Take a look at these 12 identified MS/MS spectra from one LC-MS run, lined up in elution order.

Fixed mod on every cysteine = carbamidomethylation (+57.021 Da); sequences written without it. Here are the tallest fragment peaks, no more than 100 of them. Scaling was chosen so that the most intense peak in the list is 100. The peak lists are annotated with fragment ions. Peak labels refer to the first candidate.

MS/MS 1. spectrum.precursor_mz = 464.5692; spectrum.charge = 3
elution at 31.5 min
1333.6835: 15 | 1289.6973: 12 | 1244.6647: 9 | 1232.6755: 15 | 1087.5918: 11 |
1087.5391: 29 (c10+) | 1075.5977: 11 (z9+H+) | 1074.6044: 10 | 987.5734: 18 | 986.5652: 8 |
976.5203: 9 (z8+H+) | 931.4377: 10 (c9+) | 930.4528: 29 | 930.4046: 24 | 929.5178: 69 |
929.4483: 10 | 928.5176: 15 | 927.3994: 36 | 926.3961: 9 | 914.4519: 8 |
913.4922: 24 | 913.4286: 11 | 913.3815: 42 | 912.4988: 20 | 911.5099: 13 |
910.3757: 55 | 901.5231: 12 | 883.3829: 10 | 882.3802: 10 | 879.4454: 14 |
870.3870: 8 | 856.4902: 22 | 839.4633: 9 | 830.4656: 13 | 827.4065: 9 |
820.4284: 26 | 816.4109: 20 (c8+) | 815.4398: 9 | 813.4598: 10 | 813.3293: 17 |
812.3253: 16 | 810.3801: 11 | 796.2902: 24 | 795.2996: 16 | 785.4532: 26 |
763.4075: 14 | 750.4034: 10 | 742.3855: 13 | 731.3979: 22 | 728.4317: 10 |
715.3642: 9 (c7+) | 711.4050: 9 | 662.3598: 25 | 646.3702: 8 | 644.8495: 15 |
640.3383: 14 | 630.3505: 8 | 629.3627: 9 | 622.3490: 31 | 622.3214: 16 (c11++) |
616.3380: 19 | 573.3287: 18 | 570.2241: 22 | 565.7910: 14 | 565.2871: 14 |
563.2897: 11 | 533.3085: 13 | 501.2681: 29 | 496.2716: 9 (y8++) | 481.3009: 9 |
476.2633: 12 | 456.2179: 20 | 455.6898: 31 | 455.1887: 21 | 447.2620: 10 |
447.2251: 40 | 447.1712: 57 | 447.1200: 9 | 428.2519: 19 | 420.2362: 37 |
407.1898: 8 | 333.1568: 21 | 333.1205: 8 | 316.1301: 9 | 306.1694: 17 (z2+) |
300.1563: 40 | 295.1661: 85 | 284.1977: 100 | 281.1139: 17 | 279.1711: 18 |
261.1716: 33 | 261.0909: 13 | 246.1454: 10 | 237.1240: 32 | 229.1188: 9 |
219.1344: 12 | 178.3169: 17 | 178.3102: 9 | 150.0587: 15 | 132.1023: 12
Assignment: EDGVVPTTDRRF (90%)

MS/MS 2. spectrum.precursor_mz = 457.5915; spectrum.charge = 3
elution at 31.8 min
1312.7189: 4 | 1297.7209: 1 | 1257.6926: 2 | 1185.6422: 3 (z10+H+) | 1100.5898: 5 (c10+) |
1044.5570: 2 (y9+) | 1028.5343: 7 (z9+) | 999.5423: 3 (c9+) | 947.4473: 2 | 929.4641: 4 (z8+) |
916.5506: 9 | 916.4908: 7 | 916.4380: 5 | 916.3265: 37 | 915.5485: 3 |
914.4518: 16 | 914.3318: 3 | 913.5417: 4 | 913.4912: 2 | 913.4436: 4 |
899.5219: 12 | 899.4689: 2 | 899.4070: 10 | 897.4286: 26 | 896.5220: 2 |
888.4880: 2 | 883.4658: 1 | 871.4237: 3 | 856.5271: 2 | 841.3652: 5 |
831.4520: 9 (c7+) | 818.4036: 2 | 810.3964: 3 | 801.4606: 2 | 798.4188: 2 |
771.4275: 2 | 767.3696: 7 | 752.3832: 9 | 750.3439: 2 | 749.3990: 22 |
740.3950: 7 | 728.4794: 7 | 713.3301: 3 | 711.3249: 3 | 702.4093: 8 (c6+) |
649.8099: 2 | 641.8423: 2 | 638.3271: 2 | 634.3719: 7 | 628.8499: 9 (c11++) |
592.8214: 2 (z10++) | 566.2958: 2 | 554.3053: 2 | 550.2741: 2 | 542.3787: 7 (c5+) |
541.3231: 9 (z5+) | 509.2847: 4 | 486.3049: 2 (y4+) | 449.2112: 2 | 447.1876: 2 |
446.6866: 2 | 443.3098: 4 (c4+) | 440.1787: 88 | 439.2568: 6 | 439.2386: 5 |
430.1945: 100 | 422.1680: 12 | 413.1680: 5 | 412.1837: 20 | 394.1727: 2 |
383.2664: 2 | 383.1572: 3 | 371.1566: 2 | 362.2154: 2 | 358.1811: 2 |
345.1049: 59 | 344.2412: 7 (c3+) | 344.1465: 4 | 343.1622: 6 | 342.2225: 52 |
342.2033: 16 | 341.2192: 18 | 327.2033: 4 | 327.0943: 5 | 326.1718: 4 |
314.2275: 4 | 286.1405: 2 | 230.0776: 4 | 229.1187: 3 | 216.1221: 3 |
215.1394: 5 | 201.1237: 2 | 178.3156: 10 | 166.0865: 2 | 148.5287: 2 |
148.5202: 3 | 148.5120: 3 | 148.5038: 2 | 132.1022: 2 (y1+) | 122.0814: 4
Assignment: IGRVVCEAPTRL (90%)

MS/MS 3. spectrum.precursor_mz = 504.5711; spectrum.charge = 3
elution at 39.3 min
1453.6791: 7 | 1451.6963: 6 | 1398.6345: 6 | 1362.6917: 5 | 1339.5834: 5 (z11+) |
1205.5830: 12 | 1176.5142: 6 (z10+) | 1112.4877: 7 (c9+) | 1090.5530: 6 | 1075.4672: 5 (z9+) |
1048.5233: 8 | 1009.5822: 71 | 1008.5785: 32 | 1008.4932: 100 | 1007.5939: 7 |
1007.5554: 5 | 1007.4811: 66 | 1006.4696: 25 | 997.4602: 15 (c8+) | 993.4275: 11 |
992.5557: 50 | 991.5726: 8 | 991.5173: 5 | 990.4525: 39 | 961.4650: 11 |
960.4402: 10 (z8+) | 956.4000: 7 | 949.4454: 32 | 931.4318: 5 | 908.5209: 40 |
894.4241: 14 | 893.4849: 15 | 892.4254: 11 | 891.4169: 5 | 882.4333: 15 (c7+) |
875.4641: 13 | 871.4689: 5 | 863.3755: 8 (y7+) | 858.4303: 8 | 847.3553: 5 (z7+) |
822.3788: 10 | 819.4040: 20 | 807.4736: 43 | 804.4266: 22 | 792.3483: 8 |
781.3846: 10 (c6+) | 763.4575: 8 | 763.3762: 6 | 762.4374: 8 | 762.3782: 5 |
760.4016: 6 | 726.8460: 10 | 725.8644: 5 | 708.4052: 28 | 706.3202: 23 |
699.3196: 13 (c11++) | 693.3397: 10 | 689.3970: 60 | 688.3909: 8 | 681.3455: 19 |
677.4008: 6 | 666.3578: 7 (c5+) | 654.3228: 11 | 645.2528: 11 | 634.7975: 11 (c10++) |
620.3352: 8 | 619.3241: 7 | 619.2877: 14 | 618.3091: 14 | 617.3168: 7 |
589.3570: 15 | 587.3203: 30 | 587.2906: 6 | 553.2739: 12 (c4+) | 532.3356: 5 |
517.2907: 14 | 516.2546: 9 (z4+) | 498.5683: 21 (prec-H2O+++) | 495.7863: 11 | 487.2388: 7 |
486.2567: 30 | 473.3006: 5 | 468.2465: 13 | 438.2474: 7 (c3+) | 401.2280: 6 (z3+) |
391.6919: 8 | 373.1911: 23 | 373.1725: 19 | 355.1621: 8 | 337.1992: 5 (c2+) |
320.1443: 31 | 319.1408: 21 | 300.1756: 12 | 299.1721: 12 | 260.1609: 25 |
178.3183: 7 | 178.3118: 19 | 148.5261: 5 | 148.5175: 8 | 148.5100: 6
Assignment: RYTDLDTDDREL (90%)

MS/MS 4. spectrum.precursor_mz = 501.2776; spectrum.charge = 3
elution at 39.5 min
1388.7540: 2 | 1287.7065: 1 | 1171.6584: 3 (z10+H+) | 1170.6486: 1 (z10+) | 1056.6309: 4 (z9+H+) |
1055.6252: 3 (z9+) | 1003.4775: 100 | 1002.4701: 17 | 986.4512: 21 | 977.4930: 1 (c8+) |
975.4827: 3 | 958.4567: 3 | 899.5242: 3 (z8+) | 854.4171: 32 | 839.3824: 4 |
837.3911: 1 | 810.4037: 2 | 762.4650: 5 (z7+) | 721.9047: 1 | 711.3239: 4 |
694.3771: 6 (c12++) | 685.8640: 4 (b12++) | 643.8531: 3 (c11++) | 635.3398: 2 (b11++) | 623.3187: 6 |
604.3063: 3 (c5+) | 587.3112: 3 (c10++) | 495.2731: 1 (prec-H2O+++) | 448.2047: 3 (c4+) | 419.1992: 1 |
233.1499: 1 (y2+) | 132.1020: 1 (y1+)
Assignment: EVSDRHHVVPITL (99%)

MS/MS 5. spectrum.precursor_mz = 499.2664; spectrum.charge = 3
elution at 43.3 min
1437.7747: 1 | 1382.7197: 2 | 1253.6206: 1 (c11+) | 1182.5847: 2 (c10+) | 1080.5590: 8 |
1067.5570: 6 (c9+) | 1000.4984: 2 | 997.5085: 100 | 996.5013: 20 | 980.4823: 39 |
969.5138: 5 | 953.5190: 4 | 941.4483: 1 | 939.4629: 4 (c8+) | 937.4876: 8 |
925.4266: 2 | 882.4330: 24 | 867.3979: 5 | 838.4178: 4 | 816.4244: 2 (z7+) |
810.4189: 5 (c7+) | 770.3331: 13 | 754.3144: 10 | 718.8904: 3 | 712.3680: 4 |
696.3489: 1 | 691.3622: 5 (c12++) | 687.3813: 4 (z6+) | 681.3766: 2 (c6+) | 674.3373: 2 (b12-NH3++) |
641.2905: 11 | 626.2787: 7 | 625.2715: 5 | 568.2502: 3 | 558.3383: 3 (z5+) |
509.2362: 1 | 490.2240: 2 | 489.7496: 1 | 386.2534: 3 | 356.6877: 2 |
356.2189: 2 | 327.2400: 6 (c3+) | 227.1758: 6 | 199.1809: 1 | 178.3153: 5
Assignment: LPVCPPEEKDAKL (90%)

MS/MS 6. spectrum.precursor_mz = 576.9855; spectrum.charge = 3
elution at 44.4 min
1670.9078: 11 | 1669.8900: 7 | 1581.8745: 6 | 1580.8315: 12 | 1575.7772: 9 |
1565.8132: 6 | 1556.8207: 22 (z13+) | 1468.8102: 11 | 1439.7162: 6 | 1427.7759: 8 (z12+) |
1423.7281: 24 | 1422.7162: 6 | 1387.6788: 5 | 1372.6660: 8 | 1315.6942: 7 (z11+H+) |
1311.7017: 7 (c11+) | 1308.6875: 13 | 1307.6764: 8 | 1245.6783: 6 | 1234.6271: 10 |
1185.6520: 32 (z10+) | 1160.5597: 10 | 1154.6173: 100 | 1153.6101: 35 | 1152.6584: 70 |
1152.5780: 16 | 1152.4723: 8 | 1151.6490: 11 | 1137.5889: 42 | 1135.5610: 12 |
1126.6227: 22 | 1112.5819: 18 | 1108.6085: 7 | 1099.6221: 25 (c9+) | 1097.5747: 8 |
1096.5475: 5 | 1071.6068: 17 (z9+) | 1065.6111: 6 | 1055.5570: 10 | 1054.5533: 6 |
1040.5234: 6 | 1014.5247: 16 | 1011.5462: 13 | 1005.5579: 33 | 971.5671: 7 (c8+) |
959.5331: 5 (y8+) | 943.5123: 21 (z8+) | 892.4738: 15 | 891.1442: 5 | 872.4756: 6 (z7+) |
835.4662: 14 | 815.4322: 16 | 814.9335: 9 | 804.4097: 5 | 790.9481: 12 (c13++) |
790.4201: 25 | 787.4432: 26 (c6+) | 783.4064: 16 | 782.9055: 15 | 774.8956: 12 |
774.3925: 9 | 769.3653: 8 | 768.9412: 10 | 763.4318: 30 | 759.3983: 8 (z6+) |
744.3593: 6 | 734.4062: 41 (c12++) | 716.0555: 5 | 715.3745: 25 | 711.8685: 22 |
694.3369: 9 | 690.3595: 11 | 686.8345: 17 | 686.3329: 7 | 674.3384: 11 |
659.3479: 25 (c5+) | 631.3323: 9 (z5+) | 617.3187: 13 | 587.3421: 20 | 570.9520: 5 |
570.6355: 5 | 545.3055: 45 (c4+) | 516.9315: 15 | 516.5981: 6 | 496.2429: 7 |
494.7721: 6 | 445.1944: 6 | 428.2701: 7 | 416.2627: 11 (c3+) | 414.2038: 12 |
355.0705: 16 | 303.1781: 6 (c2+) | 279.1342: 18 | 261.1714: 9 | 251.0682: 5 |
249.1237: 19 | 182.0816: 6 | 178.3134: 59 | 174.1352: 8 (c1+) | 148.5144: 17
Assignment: REIENKAIQDPRLF (99%)

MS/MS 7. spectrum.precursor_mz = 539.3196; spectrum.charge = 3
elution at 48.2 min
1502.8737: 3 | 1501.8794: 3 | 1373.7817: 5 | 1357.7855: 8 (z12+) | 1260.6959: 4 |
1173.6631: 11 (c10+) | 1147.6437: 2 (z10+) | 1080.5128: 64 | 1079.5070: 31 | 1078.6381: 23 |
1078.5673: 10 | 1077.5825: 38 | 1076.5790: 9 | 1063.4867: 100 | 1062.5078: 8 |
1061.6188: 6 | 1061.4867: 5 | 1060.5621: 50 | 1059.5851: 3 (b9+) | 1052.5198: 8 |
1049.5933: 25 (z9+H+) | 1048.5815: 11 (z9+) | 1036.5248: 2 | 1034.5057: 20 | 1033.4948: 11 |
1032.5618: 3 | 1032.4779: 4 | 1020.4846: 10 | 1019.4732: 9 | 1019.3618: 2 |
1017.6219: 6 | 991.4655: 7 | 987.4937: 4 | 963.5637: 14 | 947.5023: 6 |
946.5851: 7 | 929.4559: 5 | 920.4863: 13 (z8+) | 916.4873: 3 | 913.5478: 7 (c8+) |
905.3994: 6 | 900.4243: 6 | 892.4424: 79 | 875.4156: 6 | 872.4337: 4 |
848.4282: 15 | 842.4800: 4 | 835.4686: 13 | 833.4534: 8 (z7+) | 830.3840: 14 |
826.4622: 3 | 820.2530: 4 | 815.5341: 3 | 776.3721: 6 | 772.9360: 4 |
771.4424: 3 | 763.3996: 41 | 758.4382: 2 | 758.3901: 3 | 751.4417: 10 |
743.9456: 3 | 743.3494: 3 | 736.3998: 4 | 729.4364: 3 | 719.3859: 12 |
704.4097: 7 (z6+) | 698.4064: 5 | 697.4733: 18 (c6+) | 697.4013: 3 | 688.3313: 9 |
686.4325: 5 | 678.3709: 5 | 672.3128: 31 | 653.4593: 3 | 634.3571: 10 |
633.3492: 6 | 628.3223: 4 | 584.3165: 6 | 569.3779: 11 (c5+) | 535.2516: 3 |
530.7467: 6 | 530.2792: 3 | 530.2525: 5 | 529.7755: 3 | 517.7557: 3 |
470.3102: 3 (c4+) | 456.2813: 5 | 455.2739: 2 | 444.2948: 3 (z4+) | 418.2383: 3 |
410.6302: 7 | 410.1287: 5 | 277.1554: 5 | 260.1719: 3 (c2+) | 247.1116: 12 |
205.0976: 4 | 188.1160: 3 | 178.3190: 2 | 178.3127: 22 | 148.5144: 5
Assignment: NKLPVKSEYPSIKL (90%)

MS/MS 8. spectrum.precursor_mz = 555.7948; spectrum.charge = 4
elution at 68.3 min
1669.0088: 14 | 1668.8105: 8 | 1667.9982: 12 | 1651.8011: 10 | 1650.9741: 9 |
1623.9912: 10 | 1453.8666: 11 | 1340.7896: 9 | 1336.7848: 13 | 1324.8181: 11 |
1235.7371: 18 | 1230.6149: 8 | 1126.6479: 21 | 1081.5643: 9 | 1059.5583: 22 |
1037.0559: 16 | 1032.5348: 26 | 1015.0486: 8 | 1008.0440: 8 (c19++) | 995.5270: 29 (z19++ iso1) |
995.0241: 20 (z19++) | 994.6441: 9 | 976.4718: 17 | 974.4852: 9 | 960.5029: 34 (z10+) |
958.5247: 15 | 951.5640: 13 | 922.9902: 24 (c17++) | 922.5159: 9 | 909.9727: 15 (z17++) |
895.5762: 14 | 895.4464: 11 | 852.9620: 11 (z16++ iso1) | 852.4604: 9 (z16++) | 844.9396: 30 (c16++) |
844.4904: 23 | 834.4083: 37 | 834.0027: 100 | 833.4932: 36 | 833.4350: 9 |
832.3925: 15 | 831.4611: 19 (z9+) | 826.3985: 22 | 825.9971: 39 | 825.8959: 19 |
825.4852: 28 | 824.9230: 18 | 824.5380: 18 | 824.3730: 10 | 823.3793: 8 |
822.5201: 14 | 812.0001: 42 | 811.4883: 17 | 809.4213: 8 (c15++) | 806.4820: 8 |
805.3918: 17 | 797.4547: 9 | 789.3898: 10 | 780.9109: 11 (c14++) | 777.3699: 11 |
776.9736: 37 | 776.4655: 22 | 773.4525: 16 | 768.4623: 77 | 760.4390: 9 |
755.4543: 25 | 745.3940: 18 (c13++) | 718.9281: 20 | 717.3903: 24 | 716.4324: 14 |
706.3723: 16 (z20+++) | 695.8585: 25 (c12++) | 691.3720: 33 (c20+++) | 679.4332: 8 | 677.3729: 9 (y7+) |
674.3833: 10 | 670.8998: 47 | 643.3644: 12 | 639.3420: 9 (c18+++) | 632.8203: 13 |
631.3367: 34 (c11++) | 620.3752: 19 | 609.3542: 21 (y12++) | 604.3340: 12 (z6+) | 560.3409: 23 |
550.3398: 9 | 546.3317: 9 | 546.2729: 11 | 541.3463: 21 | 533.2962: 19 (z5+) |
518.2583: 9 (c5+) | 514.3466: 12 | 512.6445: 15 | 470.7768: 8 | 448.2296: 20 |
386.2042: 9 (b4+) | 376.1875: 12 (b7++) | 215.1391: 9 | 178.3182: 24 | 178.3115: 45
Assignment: SQVADHLDHIKEVAGARAVGF (99%)

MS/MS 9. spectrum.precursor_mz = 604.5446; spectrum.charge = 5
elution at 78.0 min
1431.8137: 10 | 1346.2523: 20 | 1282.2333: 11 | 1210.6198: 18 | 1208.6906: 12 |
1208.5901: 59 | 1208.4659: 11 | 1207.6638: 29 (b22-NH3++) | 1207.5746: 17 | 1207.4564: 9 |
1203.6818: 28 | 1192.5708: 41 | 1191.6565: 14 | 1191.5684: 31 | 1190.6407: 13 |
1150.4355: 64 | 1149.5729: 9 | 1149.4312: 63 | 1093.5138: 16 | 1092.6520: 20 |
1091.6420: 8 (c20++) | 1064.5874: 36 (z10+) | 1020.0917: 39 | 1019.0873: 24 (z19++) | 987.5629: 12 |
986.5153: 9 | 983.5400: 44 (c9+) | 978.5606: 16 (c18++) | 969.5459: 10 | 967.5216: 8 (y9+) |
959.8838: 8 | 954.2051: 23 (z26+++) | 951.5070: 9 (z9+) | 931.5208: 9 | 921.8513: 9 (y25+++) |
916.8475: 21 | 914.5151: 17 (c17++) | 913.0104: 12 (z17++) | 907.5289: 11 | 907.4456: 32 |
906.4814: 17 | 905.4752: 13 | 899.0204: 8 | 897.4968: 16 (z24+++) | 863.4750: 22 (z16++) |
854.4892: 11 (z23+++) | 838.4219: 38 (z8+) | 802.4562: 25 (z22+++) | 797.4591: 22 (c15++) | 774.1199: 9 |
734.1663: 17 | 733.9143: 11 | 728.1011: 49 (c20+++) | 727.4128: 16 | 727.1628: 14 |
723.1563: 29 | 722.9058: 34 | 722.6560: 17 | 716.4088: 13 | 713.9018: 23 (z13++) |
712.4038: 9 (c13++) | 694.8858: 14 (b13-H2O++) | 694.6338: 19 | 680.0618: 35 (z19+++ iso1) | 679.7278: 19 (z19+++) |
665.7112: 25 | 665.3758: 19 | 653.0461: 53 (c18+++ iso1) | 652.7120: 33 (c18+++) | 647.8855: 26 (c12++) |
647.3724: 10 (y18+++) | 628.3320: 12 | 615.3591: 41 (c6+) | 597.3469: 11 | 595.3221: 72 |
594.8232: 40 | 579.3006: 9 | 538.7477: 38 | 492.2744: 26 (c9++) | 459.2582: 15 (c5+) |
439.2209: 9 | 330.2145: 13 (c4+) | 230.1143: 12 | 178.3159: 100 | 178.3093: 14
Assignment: AALGERRPDLVVEVAHPKIIHESGAQIL (99%)

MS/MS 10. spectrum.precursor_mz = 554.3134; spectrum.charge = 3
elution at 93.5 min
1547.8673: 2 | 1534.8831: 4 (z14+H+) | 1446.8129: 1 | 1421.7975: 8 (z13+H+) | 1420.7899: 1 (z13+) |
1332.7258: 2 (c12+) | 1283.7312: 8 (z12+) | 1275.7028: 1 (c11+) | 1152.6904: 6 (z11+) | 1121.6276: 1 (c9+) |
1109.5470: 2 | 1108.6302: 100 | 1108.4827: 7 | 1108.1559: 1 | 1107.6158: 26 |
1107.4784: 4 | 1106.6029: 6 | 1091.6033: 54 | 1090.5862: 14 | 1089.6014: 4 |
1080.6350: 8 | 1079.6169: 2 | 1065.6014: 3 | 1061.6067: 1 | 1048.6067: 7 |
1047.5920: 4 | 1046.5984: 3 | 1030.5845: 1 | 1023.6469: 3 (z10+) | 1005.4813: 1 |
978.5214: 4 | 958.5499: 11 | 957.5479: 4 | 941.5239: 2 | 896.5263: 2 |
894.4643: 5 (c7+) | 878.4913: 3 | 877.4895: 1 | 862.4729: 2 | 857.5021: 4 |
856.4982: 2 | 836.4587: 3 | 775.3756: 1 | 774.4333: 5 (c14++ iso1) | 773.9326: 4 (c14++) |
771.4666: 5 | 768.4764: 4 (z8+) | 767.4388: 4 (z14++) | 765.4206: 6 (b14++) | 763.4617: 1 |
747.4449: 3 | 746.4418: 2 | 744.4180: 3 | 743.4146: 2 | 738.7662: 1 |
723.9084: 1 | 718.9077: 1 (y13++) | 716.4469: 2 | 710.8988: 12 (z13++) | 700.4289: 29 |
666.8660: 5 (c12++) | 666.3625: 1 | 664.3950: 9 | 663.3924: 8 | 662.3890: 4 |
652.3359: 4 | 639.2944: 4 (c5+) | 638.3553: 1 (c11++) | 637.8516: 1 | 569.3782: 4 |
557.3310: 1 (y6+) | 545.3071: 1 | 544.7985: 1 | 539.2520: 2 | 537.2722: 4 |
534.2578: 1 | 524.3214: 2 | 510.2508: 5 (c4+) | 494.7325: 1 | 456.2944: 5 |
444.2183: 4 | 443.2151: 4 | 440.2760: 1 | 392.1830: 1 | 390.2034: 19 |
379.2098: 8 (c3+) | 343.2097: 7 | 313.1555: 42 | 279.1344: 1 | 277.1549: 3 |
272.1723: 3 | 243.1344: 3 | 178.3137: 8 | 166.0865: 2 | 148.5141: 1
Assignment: [-17.0265]-QIHMERVKVGPGLTL (90%)

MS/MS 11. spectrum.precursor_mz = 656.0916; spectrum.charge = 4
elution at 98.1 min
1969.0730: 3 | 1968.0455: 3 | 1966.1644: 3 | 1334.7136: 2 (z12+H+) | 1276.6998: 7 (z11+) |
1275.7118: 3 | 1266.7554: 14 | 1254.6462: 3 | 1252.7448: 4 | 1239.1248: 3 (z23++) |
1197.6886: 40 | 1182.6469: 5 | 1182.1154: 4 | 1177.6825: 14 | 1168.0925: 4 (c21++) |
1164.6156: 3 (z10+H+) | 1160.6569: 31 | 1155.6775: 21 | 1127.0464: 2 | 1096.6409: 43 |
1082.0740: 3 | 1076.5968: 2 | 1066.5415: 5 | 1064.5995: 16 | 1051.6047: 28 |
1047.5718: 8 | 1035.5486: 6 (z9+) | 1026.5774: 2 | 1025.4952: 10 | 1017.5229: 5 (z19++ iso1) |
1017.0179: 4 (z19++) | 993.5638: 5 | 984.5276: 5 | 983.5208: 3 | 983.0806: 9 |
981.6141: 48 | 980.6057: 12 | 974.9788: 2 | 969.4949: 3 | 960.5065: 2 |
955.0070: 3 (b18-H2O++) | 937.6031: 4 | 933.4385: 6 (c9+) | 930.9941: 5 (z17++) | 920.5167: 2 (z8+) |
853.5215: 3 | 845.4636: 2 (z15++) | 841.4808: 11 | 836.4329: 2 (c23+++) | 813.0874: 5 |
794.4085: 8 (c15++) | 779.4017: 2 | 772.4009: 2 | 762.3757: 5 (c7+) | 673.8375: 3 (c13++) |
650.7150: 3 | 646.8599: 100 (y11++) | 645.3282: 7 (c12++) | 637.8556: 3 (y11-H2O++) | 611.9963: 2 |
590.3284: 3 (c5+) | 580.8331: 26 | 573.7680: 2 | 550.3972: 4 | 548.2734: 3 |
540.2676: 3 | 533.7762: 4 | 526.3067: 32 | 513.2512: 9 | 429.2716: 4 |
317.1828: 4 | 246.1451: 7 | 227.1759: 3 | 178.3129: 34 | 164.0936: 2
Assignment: KDSNKDGNGDLKGIQDKLDYITAL (90%)

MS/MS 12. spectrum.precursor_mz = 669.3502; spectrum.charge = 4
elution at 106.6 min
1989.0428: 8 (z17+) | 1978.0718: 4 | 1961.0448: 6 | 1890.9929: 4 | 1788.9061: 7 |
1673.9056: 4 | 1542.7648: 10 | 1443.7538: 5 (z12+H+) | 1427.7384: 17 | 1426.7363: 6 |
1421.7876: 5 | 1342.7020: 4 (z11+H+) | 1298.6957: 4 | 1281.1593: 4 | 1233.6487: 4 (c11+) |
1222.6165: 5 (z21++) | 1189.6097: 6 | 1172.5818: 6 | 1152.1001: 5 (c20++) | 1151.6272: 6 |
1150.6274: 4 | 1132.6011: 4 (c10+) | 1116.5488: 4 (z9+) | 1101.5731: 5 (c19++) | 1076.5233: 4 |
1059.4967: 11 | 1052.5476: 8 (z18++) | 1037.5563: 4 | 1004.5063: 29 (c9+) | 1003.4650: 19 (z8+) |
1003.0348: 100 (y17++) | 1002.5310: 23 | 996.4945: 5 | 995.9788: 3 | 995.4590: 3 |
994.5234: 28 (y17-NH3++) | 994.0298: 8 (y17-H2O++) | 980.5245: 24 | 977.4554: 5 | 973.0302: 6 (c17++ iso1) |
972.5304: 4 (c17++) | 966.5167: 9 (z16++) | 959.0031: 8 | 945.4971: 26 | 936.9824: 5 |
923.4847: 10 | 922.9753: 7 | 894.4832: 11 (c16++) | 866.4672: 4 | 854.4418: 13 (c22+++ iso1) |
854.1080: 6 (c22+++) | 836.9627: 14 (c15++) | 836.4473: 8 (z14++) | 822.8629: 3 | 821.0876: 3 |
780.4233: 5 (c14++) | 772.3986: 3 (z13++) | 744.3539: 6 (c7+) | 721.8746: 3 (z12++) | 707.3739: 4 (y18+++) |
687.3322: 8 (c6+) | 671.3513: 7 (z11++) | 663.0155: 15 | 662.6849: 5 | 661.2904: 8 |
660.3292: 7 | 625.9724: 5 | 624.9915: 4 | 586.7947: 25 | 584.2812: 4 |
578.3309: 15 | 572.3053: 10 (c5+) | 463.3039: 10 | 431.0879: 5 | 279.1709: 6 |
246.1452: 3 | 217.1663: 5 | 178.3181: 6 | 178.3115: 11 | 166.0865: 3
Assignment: TINPEDGFIKTTKPLDREETAWL (99%)

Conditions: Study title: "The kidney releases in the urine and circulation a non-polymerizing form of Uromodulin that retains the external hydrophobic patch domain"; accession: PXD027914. This one is from Homo sapiens. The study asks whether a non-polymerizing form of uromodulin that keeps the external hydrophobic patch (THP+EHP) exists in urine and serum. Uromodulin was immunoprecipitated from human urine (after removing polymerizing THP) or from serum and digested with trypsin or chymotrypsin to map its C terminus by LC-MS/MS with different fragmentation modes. Recorded for this sample: method: Orbitrap Fusion Lumos, chymotrypsin digest, EThcD. The protease here was chymotrypsin. Frag. method: EThcD.